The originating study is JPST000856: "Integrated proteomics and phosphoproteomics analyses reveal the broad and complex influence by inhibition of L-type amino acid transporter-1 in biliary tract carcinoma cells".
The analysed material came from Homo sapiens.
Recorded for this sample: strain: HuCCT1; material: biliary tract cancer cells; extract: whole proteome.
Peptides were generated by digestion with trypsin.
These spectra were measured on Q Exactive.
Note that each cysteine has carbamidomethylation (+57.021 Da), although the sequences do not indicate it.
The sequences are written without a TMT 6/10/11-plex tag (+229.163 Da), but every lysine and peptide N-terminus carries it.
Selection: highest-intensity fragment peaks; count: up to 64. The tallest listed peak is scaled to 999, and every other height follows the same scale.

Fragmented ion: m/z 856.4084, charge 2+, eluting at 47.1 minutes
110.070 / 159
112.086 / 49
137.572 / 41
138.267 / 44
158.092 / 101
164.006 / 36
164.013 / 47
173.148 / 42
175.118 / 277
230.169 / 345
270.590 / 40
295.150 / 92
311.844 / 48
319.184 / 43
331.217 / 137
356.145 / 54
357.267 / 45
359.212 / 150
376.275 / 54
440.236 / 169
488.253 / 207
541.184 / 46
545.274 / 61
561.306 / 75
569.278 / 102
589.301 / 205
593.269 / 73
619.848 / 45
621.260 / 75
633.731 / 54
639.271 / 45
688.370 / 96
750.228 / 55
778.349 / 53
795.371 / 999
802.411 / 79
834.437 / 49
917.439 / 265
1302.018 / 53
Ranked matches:
#1 EETVNDPEEAGHR (99%)
Calculated monoisotopic mass: 1710.8012 Da | Share of listed intensity explained: 80% | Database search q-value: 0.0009 | Source protein: Nucleolar protein 56 (NOP56, O00567) | Residues: 541-553 | Residues whose order the peaks leave open: P7-E8, A10-H12
Ion assignments:
ion	m/z
imm H	110.070
imm R-NH3	112.086
y1-NH3	158.092
y1	175.118
cleaved tag	230.169
y2-NH3	295.150
a1	331.217
int(PEE)	356.145
b1	359.212
y4	440.236
b2	488.253
a3	561.306
y5	569.278
b3	589.301
int(PEEAGH)	621.260
b4	688.370
y7-NH3	778.349
y7	795.371
b5	802.411
b6	917.439